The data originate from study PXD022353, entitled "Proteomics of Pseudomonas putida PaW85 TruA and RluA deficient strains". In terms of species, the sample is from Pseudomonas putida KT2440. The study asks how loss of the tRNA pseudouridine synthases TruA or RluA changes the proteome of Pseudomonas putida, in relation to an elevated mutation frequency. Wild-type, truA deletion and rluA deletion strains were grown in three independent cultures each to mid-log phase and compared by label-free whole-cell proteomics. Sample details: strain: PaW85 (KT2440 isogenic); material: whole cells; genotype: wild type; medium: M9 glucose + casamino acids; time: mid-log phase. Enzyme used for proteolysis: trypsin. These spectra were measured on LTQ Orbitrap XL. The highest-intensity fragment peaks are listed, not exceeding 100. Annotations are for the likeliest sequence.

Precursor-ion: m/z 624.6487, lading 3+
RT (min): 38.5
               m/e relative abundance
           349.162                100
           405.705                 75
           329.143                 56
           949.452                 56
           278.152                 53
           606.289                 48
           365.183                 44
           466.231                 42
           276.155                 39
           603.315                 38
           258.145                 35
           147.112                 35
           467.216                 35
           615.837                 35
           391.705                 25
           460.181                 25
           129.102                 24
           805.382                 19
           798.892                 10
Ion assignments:
mz,ion
147.112,y1 +K
276.155,y2 +E
949.452,y10
349.162,b7++
405.705,b8++ +I
798.892,b17++
129.102,y1-H2O
258.145,y2-H2O
466.231,y10-H2O++
603.315,prec-CH4SO+++
Match: RM(ox)GHAGAIISGGKGTADEK
Estimated probability: 0.90
Elemental formula: C76H130N26O27S
Calculated mass: 1870.9319 Da
Precursor mass error: -4.1 ppm
Bond coverage: 5 of 18
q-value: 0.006
Protein match: Succinate--CoA ligase [ADP-forming] subunit alpha (sucD, Q88FB3)
Protein positions: 244-262
Protein's organism: Pseudomonas putida
Precursor neutral mass: 1870.924 Da
Residues the ladder does not order: R1-A7, S10-D17